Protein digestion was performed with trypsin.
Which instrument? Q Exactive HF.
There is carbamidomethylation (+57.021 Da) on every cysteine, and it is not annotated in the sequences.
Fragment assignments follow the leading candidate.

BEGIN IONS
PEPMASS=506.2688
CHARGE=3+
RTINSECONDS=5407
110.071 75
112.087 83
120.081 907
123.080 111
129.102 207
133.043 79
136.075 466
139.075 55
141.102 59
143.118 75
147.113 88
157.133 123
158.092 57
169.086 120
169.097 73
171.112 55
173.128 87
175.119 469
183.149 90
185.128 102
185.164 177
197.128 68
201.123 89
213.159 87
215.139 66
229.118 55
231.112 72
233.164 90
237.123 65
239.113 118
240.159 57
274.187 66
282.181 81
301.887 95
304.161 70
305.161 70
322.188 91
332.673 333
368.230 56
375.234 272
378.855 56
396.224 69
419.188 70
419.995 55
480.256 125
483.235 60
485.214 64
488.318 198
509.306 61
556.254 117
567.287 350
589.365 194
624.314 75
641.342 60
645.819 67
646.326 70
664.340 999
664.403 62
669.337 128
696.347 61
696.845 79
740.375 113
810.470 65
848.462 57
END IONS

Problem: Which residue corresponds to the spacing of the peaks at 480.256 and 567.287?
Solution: The spacing comes out at 87.031. That corresponds to serine (S), residue mass 87.032.

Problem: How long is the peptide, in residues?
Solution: Length: 15 residues.

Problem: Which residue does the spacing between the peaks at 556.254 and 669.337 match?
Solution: Between the peaks lies a gap of 113.083, matching leucine or isoleucine (L/I), for which the residue mass is 113.084.

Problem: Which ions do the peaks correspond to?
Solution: 175.119: y1 +R; 322.188: y2 +F; 480.256: y4 +GT; 567.287: y5 +S; 664.340: y6 +P; 332.673: y6(2+); 848.462: y8 +AL; 185.128: b2 +AL; 556.254: b6; 669.337: b7 +L; 740.375: b8 +A; 158.092: y1-NH3; 305.161: y2-NH3; 646.326: y6-H2O; 157.133: a2; 641.342: a7; 282.181: int. PLA; 112.087: immonium R-NH3; 120.081: immonium F; 133.043: immonium C(cam)

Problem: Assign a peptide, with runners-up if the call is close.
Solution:
1. ALCGGPLALPSGTFR (very high)

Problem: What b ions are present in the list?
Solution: b2, b6, b7 and b8.

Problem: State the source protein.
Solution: Deleted in malignant brain tumors 1 protein (Dmbt1, A0A2B4SUF2), residues 326 to 340.

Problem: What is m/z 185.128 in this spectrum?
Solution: Peak at m/z 185.128, assigned b2: the first 2 residues (AL), charge 1+.

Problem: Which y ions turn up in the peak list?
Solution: y1, y2, y4, y5, y6 and y8.